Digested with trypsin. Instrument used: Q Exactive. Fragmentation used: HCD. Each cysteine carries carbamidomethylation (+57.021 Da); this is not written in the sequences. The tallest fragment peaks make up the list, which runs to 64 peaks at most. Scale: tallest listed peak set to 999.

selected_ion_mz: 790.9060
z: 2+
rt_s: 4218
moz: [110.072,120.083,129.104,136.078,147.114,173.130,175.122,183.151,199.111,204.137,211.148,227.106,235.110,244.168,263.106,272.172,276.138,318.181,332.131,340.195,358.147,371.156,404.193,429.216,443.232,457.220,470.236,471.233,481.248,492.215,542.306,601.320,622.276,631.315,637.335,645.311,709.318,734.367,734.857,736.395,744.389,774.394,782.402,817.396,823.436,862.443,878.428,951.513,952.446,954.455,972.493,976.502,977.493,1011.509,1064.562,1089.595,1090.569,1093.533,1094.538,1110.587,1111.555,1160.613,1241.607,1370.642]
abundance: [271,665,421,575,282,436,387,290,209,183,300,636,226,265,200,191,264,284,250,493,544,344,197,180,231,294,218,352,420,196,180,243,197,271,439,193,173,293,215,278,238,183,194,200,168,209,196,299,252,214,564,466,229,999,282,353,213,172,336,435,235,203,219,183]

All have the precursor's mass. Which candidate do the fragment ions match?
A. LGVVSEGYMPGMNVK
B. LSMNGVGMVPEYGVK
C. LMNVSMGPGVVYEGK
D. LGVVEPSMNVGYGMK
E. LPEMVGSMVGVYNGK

Candidate E.

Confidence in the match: high
Peak identities:
- y1+, 147.114
- y2+, 204.137
- y3+, 318.181
- y4+, 481.248
- y6+, 637.335
- y7+, 736.395
- y9+, 954.455
- y10+, 1011.509
- y11+, 1110.587
- y12+, 1241.607
- y13+, 1370.642
- y14++, 734.367
- b2+, 211.148
- b3+, 340.195
- b4+, 471.233
- y1-H2O+, 129.104
- y11-NH3+, 1093.533
- a2+, 183.151
- parent-NH3++, 782.402
- internal-PEM, 358.147
- immonium Y, 136.078